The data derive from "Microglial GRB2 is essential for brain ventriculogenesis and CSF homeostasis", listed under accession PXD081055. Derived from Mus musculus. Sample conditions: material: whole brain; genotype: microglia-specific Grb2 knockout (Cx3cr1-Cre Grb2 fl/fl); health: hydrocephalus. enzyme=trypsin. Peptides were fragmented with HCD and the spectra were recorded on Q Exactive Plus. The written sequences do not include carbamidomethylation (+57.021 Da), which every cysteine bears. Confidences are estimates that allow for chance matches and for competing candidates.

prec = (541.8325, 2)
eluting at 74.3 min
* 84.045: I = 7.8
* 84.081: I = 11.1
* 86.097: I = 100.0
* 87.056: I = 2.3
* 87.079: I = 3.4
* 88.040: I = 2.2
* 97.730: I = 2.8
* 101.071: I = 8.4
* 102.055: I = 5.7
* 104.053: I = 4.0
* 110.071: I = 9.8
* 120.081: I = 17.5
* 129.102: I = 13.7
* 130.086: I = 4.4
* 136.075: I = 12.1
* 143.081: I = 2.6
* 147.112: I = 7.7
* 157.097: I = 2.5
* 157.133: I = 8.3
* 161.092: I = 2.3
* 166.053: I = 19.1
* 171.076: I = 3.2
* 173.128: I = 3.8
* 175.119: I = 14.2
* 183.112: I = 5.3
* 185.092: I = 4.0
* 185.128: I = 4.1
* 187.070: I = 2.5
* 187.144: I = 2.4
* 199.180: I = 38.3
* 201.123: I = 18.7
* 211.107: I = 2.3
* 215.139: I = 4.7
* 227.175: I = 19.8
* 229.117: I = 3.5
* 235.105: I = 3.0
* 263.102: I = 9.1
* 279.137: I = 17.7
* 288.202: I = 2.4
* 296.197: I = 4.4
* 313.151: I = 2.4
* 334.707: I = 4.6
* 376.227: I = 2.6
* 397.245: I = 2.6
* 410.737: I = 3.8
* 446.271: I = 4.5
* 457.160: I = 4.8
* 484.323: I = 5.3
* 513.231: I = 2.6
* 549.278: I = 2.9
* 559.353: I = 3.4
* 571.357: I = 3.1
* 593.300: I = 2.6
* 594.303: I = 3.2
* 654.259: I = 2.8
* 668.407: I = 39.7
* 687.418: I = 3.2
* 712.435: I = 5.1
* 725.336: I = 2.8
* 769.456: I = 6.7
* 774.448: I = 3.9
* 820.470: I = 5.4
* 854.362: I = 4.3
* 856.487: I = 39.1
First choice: LLSTPSPVIR
ID confidence: 0.99
Next best: none in contention
Mods: none
Molecular formula: C49H87N13O14
Theoretical neutral mass: 1081.6495 Da
Mass error: +0.8 ppm
Bonds covered: 7 of 9
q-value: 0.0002
From protein: IQ calmodulin-binding motif-containing protein 1 (Iqcb1, Q8BP00)
Location: 218-227
Precursor neutral mass: 1081.650 Da
Order not fixed by the main ion series: P7-V8
Ions assigned:
* 84.045: I = 7.8 "?"
* 84.081: I = 11.1 "?"
* 86.097: I = 100.0 "L/I immonium"
* 87.056: I = 2.3 "?"
* 87.079: I = 3.4 "?"
* 88.040: I = 2.2 "?"
* 97.730: I = 2.8 "?"
* 101.071: I = 8.4 "?"
* 102.055: I = 5.7 "?"
* 104.053: I = 4.0 "?"
* 110.071: I = 9.8 "?"
* 120.081: I = 17.5 "?"
* 129.102: I = 13.7 "?"
* 130.086: I = 4.4 "?"
* 136.075: I = 12.1 "?"
* 143.081: I = 2.6 "?"
* 147.112: I = 7.7 "?"
* 157.097: I = 2.5 "int(PS-CO)"
* 157.133: I = 8.3 "?"
* 161.092: I = 2.3 "?"
* 166.053: I = 19.1 "?"
* 171.076: I = 3.2 "?"
* 173.128: I = 3.8 "int(LS-CO)"
* 175.119: I = 14.2 "y1"
* 183.112: I = 5.3 "int(LS-H2O)"
* 185.092: I = 4.0 "int(PS)"
* 185.128: I = 4.1 "?"
* 187.070: I = 2.5 "?"
* 187.144: I = 2.4 "?"
* 199.180: I = 38.3 "a2"
* 201.123: I = 18.7 "int(LS)"
* 211.107: I = 2.3 "?"
* 215.139: I = 4.7 "?"
* 227.175: I = 19.8 "b2"
* 229.117: I = 3.5 "?"
* 235.105: I = 3.0 "?"
* 263.102: I = 9.1 "?"
* 279.137: I = 17.7 "?"
* 288.202: I = 2.4 "y2"
* 296.197: I = 4.4 "b3-H2O"
* 313.151: I = 2.4 "?"
* 334.707: I = 4.6 "y6 2+"
* 376.227: I = 2.6 "y7-H2O 2+"
* 397.245: I = 2.6 "b4-H2O"
* 410.737: I = 3.8 "?"
* 446.271: I = 4.5 "?"
* 457.160: I = 4.8 "?"
* 484.323: I = 5.3 "y4"
* 513.231: I = 2.6 "?"
* 549.278: I = 2.9 "?"
* 559.353: I = 3.4 "?"
* 571.357: I = 3.1 "y5"
* 593.300: I = 2.6 "?"
* 594.303: I = 3.2 "?"
* 654.259: I = 2.8 "?"
* 668.407: I = 39.7 "y6"
* 687.418: I = 3.2 "?"
* 712.435: I = 5.1 "?"
* 725.336: I = 2.8 "?"
* 769.456: I = 6.7 "y7"
* 774.448: I = 3.9 "?"
* 820.470: I = 5.4 "?"
* 854.362: I = 4.3 "?"
* 856.487: I = 39.1 "y8"